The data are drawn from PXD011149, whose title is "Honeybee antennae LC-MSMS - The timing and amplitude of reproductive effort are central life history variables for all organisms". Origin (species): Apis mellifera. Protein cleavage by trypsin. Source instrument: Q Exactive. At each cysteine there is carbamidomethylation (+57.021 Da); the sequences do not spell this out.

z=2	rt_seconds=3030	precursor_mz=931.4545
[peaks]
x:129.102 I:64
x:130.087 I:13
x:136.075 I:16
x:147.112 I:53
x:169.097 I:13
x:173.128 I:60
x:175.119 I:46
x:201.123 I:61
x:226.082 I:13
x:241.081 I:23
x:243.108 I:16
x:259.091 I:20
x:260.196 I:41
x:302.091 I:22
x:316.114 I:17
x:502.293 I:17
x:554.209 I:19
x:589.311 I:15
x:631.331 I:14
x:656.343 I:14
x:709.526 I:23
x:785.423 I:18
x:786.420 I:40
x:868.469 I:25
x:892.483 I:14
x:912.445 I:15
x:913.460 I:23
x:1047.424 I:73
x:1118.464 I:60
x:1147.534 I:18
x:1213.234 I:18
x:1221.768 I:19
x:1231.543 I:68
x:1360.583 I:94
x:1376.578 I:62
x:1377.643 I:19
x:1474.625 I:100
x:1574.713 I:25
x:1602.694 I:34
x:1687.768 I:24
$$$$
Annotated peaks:
147.112 y1
260.196 y2
502.293 y4
631.331 y5
201.123 b2
1047.424 b9
1118.464 b10
1231.543 b11
1360.583 b12
1474.625 b13
1602.694 b14
129.102 y1-18
130.087 y1-17
913.460 y8-17
173.128 a2
259.091 EE internal
Peptide: SLADEERMDALENQLK, 99%
Monoisotopic mass: 1860.8887 Da
Precursor mass error: +3.1 ppm
Backbone bonds with an ion: 8 of 15
Protein: Uncharacterized protein LOC408583 isoform X1 (LOC408583, A0A7M7MWK0)
Organism: Apis mellifera
Residues whose order the peaks leave open: S1-L2, A3-D9